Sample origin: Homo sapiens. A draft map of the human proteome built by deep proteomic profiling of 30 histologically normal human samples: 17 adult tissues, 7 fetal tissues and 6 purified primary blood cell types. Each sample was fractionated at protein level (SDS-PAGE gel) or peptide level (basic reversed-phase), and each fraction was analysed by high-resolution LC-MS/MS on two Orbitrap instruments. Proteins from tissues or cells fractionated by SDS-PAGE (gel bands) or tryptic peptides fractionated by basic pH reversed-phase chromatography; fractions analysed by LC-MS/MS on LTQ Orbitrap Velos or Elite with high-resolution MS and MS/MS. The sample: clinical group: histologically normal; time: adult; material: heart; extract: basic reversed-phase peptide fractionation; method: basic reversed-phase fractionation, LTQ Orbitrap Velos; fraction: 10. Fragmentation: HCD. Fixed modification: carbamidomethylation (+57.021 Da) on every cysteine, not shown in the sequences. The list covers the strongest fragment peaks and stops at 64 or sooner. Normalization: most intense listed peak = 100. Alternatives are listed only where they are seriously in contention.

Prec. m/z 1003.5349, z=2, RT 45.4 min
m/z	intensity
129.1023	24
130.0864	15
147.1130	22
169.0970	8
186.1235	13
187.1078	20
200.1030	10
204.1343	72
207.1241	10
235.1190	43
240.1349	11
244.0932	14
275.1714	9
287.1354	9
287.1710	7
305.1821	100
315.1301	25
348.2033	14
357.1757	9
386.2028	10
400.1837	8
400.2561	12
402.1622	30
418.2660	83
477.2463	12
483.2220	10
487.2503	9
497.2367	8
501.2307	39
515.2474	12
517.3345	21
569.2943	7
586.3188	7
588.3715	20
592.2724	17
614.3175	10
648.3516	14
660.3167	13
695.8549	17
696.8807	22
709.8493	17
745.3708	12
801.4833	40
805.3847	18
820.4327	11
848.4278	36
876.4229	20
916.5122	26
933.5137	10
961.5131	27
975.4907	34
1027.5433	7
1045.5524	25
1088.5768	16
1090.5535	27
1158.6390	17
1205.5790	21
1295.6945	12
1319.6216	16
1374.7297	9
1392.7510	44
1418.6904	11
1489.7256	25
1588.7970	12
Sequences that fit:
- VSAQDLPHIEN(deam)GGVAVLTGK - firm
Modifications: deamidation on N11; Calculated monoisotopic mass: 2005.0480 Da; Mass error: +3.6 ppm; Bonds covered: 16 of 19; Protein's organism: Homo sapiens
Annotation: 129.1023 -> y1-H2O; 130.0864 -> y1-NH3; 147.1130 -> y1; 169.0970 -> b2-H2O; 186.1235 -> y2-H2O; 187.1078 -> b2; 200.1030 -> int AQ; 204.1343 -> y2; 207.1241 -> int PH-CO; 235.1190 -> int PH; 240.1349 -> b3-H2O; 244.0932 -> int QD; 287.1354 -> int SAQ; 287.1710 -> y3-H2O; 305.1821 -> y3; 315.1301 -> int AQD; 348.2033 -> int LPH; 357.1757 -> int QDL; 386.2028 -> b4; 400.2561 -> y4-H2O; 402.1622 -> int SAQD; 418.2660 -> y4; 477.2463 -> int PHIE; 483.2220 -> b5-H2O; 501.2307 -> b5; 517.3345 -> y5; 586.3188 -> a6; 588.3715 -> y6; 592.2724 -> int PHIEN(deam); 614.3175 -> b6; 648.3516 -> y13^2; 660.3167 -> b13^2; 696.8807 -> y14^2; 709.8493 -> b14^2; 745.3708 -> b15^2; 801.4833 -> y9; 820.4327 -> a8; 848.4278 -> b8; 916.5122 -> y10; 933.5137 -> a9; 961.5131 -> b9; 1027.5433 -> y11-H2O; 1045.5524 -> y11; 1090.5535 -> b10; 1158.6390 -> y12; 1205.5790 -> b11; 1295.6945 -> y13; 1319.6216 -> b13; 1374.7297 -> y14-H2O; 1392.7510 -> y14; 1418.6904 -> b14; 1489.7256 -> b15; 1588.7970 -> b16